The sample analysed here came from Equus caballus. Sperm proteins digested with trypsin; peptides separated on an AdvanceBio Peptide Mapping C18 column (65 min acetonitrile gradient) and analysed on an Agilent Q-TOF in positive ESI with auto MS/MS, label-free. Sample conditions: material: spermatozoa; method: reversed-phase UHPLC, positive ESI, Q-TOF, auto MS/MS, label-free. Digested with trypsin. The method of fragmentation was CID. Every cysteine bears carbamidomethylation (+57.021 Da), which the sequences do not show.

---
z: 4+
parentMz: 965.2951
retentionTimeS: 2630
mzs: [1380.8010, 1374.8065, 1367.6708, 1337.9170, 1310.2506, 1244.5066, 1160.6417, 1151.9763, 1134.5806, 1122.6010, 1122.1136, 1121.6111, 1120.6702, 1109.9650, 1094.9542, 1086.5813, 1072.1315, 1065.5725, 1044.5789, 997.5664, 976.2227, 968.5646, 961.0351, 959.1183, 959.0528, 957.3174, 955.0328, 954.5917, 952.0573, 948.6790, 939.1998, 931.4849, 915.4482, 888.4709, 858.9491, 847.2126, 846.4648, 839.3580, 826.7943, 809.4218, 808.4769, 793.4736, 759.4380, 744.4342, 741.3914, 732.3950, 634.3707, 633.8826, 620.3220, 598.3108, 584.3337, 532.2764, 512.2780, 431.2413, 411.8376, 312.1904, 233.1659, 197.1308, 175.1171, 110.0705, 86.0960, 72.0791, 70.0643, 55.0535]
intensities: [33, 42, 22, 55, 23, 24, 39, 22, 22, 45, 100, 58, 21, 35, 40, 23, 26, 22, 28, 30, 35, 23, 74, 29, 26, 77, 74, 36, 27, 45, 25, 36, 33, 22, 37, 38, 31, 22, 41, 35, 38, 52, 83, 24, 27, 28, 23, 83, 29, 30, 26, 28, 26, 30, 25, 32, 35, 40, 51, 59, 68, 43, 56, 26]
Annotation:
mz,ion
70.0643,imm. P
72.0791,imm. V
86.0960,imm. L/I
110.0705,imm. H
175.1171,y1
312.1904,b3
431.2413,y3
532.2764,y4
584.3337,b11^2+
633.8826,b12^2+
732.3950,y13-17^2+
808.4769,b15^2+
809.4218,y14^2+
826.7943,y22^3+
858.9491,y15^2+
931.4849,y8
976.2227,b27^3+
997.5664,b9
1044.5789,y9
1120.6702,b21^2+
1121.6111,y20^2+
1122.1136,y20^2+ iso1
1310.2506,b24^2+
1367.6708,y12
Top hit: TPISDRTLLLGVLHVLDALLVHIEGHLQSLATQQR at M+1
Confidence in the match: highly likely
Formula: C172H290N50O50 | Theoretical neutral mass: 3856.1687 Da | Bonds covered: 15 of 34 | Observed mass: 3857.151 Da (M+1 peak) | Stretches of unproven order: T1-I3, S4-L9, L10-G11, H14-V15, L16-L20, H22-I23, G25-H26, Q28-A31